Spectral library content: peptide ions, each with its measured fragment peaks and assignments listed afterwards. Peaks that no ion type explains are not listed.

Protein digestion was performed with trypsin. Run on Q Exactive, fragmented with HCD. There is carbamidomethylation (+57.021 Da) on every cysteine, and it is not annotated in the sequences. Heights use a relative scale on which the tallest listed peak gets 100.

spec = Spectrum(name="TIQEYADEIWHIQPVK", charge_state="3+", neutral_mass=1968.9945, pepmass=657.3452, Mz=[110.071,129.102,130.086,136.076,147.113,159.091,187.070,187.144,197.128,215.139,230.113,235.108,240.098,245.076,258.108,316.113,324.144,343.234,350.134,379.207,437.227,453.282,454.265,471.290,565.287,584.375,632.834,721.434,869.431,907.516,1020.601,1149.629,1264.660,1335.700], RelativeIntensity=[5.1,6.5,8.1,21.8,13.2,6.7,2.8,100.0,3.0,11.1,6.8,3.1,5.8,3.9,8.2,4.8,2.8,18.7,2.8,2.9,2.8,3.8,12.2,3.6,4.9,6.3,4.9,11.9,4.4,14.8,2.8,2.8,4.8,4.3], ann=["immonium H","y1-18","y1-17","immonium Y","y1","immonium W","internal-AD","a2","b2-18","b2","internal-QE-28","internal-YA","internal-QE-18","internal-DE","internal-QE","internal-ADE","internal-WH","y3","internal-YAD","internal-HIQ","internal-IWH","y4-18","y7^2+","y4","internal-WHIQ","y5","y10^2+","y6","y14-18^2+","y7","y8","y9","y10","y11"])
Match confidence: 0.90

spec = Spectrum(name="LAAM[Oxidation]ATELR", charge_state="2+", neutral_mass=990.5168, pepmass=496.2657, Mz=[112.087,115.087,143.081,157.133,158.092,175.119,185.128,219.079,256.165,271.176,288.202,290.116,336.687,359.679,368.687,372.205,404.204,417.246,464.265,518.292,571.319,589.329,672.366,736.364,743.404,807.399,814.440,878.440], RelativeIntensity=[5.0,8.8,6.7,67.7,5.8,31.0,65.1,18.9,18.8,3.8,34.7,10.3,15.6,5.6,9.9,25.4,5.8,7.8,5.6,36.9,6.3,100.0,31.7,24.8,63.9,30.6,25.8,17.8], ann=["immonium R-17","internal-AA-28","internal-AA","a2","y1-17","y1","b2","internal-AM[Oxidation]","b3","y2-17","y2","internal-AAM[Oxidation]","y6-64^2+","y6-18^2+","y6^2+","y7-64^2+","y7^2+","y3","precursor-64^2+","y4","y5-18","y5","y6-64","y6","y7-64","y7","y8-64","y8"])
Match confidence: 0.99

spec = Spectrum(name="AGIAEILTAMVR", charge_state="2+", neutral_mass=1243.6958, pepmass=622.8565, Mz=[129.065,143.117,155.081,157.133,171.112,173.091,175.119,185.128,197.128,201.087,214.155,215.138,242.149,257.160,274.186,285.191,296.160,313.187,314.170,371.190,388.200,405.226,414.232,424.216,442.227,459.234,476.266,527.315,555.308,577.312,672.383,690.395,803.478,914.509,932.521,985.542,1003.559], RelativeIntensity=[3.1,5.6,4.2,5.4,6.5,6.3,26.1,9.5,8.5,20.1,13.0,4.2,58.3,5.6,4.2,9.6,3.1,16.6,15.2,6.7,4.9,9.7,14.4,4.7,17.1,3.4,20.9,6.9,3.0,59.9,3.2,100.0,76.7,6.3,65.0,4.1,71.1], ann=["b2","internal-GI-28","internal-TA-18","internal-IA-28","internal-GI","internal-TA","y1","internal-IA","internal-LT-18","internal-AE","a3","internal-LT","b3","y2-17","y2","a4","internal-IAE-18","b4","internal-IAE","internal-GIAE","y3-17","y3","a5","b5-18","b5","y4-17","y4","a6","b6","y5","y6-18","y6","y7","y8-18","y8","y9-18","y9"])
Match confidence: 0.99

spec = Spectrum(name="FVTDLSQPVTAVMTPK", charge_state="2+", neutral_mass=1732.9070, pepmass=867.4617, Mz=[120.081,129.102,130.086,147.112,197.128,201.123,216.098,217.081,219.149,226.155,229.118,244.165,247.144,298.139,298.176,316.149,330.165,345.213,348.191,369.213,417.200,429.234,445.207,458.244,463.216,468.283,476.252,548.305,558.294,575.320,576.308,599.323,645.324,646.356,747.407,925.510,943.526,1053.578,1054.560,1071.582,1140.610,1141.594,1158.617,1271.703,1386.717,1487.768], RelativeIntensity=[44.7,5.8,4.0,6.5,5.6,14.5,6.8,17.9,79.1,4.0,4.7,33.0,55.9,5.8,7.8,12.7,23.3,15.7,10.8,18.1,8.7,5.1,9.3,8.8,26.2,19.0,14.8,11.2,4.6,11.5,9.9,12.7,4.4,9.4,14.1,6.2,100.0,4.2,9.8,11.5,4.2,5.1,32.8,6.2,5.0,8.0], ann=["immonium F","y1-18","y1-17","y1","internal-PV","internal-VT","internal-SQ","internal-TD","a2","y2-18","internal-DL","y2","b2","internal-VTD-18","internal-PVT","internal-VTD","internal-TDL","y3","b3","internal-PVTA","internal-TDLS","internal-VTDL","b4-18","y4-18","b4","internal-PVTAV","y4","a5","b5-18","y5","b5","internal-PVTAVM","b6-18","y6","y7","y9-18","y9","y10-18","y10-17","y10","y11-18","b11-18","y11","y12","y13","y14"])
Match confidence: 0.99